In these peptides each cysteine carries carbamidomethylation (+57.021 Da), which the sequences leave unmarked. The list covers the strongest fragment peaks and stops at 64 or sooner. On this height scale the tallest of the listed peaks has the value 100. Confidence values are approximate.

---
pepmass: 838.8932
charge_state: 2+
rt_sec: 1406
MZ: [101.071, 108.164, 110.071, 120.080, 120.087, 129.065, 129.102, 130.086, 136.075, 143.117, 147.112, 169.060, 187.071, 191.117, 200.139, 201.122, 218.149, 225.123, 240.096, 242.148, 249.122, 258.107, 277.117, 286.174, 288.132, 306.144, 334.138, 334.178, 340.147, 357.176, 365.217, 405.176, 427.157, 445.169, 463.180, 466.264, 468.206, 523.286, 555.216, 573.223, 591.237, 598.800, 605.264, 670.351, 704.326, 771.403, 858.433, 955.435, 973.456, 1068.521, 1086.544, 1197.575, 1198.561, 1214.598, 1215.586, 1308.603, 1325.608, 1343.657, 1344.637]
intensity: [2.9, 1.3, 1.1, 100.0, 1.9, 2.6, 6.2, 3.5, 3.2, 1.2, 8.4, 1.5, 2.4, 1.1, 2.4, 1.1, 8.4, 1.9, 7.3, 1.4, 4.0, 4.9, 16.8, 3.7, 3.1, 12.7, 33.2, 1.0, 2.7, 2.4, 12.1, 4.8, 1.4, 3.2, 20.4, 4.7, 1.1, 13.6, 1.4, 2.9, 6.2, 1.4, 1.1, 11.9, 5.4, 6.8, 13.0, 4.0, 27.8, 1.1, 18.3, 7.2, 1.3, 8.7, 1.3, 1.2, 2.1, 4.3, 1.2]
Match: (fo)-SAFEQLDSTFGTFAK (0.75); S(fo)AFEQLDSTFGTFAK (0.10)
Too few site-determining ions to place the modification firmly.
Protein: Large ribosomal subunit protein uL4 (rpl4, Q54Z69); Protein positions: 254-268; Organism: Dictyostelium discoideum
What each peak is (best match):
101.071: imm(Q)
120.080: imm(F)
129.102: y1-H2O
130.086: y1-NH3
147.112: y1
169.060: b2-H2O
187.071: b2
200.139: y2-H2O
201.122: y2-NH3
218.149: y2
240.096: EQ-H2O internal
242.148: QL internal
249.122: TF internal
258.107: EQ internal
277.117: FE internal
306.144: a3
334.138: b3
357.176: QLD internal
365.217: y3
405.176: FEQ internal
445.169: b4-H2O
463.180: b4
466.264: y4
523.286: y5
573.223: b5-H2O
591.237: b5
598.800: y11-H2O 2+
670.351: y6
704.326: b6
771.403: y7
858.433: y8
973.456: y9
1068.521: y10-H2O
1086.544: y10
1197.575: y11-NH3
1214.598: y11

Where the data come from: The study's record names Dictyostelium discoideum and Salmonella enterica subsp. enterica serovar Typhimurium str. 14028S. Conditions of this sample: fraction: gel slice 6. Enzymatic digestion was performed using trypsin. Which instrument and fragmentation? Q Exactive and HCD.